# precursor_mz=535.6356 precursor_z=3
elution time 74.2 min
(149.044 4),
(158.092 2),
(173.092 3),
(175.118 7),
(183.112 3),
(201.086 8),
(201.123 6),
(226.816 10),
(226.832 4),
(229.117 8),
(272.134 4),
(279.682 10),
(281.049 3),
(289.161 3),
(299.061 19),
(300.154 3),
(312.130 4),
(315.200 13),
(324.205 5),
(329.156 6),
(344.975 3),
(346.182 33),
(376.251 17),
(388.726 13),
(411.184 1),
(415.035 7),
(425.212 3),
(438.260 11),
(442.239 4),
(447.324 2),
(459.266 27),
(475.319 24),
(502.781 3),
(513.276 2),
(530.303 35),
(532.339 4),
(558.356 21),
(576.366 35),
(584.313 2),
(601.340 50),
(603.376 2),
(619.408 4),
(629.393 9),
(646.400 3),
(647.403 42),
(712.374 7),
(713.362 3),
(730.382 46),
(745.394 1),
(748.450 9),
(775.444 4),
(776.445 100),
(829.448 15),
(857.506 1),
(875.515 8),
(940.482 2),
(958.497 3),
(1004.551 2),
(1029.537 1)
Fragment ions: [(175.118, "y1 +R"), (289.161, "y2 +N"), (346.182, "y3 +G"), (459.266, "y4 +L"), (530.303, "y5 +A"), (601.340, "y6 +A"), (730.382, "y7 +E"), (829.448, "y8 +V"), (958.497, "y9 +E"), (1029.537, "y10 +A"), (376.251, "b1 +[TMTpro]-A"), (475.319, "b2 +V"), (576.366, "b3 +T"), (647.403, "b4 +A"), (776.445, "b5 +E"), (875.515, "b6 +V"), (1004.551, "b7 +E"), (158.092, "y1-NH3"), (272.134, "y2-NH3"), (329.156, "y3-NH3"), (442.239, "y4-NH3"), (513.276, "y5-NH3"), (584.313, "y6-NH3"), (712.374, "y7-H2O"), (713.362, "y7-NH3"), (940.482, "y9-H2O"), (558.356, "b3-H2O"), (629.393, "b4-H2O"), (857.506, "b6-H2O"), (447.324, "a2"), (619.408, "a4"), (748.450, "a5"), (173.092, "int. TA"), (183.112, "int. VT-H2O"), (201.086, "int. AE"), (201.123, "int. VT"), (229.117, "int. EV"), (300.154, "int. AEV")]
Top candidate: [TMTpro]-AVTAEVEAALGNR
Certainty: 0.99
Modified residues: a TMTpro tag on the N-terminus
Formula: C62[13C]7H118N18[15N]2O23
Calculated monoisotopic mass: 1603.8854 Da
Cleavages seen: 12 of 12
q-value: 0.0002
Residues the ladder does not order: none

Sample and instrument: Enzyme used for proteolysis: trypsin. Instrument for these spectra: Orbitrap Fusion Lumos.